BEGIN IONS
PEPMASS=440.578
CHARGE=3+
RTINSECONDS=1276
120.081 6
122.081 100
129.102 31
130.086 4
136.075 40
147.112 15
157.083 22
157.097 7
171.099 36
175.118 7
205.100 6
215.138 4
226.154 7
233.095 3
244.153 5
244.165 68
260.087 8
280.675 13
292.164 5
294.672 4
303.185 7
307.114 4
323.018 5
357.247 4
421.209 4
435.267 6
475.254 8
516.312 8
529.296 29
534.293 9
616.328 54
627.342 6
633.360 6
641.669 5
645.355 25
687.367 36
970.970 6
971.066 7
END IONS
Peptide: YKELVASGDLPK
Posterior probability: 0.99
Modifications: none
Elemental formula: C60H98N14O19
Calculated monoisotopic mass: 1318.7133 Da
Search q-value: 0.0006
Organism: Spironucleus salmonicida
Order not shown by the fragments: Y1-K2, G8-D9
Labelled peaks:
y_2: 244.165
y_6: 616.328
Imm-Y: 136.075
y_7: 687.367
y_1-18: 129.102
y_5: 529.296
y_1: 147.112
b_4: 534.293
internal SGD: 260.087
y_2-18: 226.154
b_5: 633.360
b_2: 292.164
y_3: 357.247
b_3: 421.209
y_1-17: 130.086

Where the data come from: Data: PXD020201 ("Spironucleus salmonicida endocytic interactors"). In terms of species, the sample is from Spironucleus salmonicida. Recorded for this sample: extract: native anti-HA co-immunoprecipitation eluate. The peptides come from proteins digested with trypsin. The data come from Orbitrap Fusion Lumos.